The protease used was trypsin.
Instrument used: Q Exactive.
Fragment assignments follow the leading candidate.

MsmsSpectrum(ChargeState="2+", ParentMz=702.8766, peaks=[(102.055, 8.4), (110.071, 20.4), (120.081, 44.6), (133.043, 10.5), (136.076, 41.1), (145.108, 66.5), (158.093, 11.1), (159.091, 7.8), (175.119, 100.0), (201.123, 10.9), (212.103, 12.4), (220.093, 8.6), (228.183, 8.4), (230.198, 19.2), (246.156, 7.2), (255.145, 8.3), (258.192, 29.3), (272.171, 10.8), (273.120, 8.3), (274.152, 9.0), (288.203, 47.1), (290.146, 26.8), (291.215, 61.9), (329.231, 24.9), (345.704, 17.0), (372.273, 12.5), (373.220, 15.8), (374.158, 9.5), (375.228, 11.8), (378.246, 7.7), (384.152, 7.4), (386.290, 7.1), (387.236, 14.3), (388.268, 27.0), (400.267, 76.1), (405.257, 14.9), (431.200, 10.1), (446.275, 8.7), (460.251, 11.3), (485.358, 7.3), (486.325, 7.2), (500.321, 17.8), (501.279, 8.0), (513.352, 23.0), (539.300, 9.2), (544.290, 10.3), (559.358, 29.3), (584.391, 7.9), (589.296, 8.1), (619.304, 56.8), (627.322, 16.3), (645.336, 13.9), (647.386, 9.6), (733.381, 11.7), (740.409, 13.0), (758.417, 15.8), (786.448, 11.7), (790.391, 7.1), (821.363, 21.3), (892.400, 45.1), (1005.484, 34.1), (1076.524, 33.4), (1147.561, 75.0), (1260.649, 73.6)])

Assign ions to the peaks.
imm E = 102.055; intact tag = 145.108; y_1-NH3 = 158.093; y_1 = 175.119; IS internal = 201.123; a_1 = 230.198; b_1 = 258.192; y_2-NH3 = 273.120; y_2 = 290.146; b_2 = 329.231; a_3 = 372.273; b_3 = 400.267; a_4 = 485.358; b_4 = 513.352; b_5 = 584.391; y_5 = 619.304; b_7 = 786.448; y_7 = 821.363; y_8 = 892.400; y_9 = 1005.484; y_10 = 1076.524; y_11 = 1147.561

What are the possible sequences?
(itraq4)-LAALASDISEDR
Reliability: confident, 99%
Next best: none in contention

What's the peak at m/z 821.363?
At m/z 821.363 the ion is y_7, which denotes the last 7 residues (SDISEDR), charge 1+.